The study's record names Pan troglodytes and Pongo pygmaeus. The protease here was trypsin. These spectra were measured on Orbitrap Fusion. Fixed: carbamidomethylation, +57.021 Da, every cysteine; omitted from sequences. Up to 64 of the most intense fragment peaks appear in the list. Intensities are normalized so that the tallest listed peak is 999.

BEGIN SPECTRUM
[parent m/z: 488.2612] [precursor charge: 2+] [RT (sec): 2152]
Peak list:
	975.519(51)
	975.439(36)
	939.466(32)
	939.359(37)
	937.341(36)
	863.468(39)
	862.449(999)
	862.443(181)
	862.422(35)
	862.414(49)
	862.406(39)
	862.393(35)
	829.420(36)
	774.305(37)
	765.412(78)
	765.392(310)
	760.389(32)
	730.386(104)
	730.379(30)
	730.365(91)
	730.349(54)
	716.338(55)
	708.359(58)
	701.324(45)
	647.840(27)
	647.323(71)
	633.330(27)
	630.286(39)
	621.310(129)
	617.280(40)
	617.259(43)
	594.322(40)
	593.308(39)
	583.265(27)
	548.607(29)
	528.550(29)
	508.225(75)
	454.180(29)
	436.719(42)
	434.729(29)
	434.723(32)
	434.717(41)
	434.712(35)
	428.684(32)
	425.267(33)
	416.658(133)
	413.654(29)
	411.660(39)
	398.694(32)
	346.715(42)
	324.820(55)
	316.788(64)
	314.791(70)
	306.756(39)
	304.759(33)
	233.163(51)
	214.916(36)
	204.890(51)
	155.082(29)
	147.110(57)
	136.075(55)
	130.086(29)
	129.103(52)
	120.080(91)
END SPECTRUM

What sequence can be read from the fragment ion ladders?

Precursor m/z 488.2612, charge 2+, neutral mass 974.508 Da.

Here is the y series, read from the C-terminus and starting from water plus a proton (19.018):
y1 147.110: +128.092 = K
y? 594.322: +447.212 = a gap that this step does not resolve
y? 708.359: +114.037 = N
y? 765.392: +57.033 = G
y? 862.443: +97.051 = P
Difference between MH+ and the last y ion: 113.07 = L/I

Beginning at a proton (1.007), read the b ions from the N-terminus:
b? 730.349: +729.342 = a gap that this step does not resolve
b? 829.420: +99.071 = V
Step from the last b ion to MH+ less water: 128.08 = K

From b 730.349, y 594.322 and the neutral mass: 348.15 = a gap that this step does not resolve

Together the steps give LPGN(348.15 Da)VK, with each open stretch written as its mass. L is written for L/I.

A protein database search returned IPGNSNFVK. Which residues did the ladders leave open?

The gap of 348.15 is SNF, calculated 348.143.
Peptide mass: 974.519 Da (calculated).

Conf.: 0.99
Explained peaks: 765.392 -> y7, 862.443 -> y8, 120.080 -> F immonium, 708.359 -> y6, 147.110 -> y1, 730.349 -> b7, 129.103 -> y1-H2O, 975.519 -> parent, 594.322 -> y5, 829.420 -> b8, 130.086 -> y1-NH3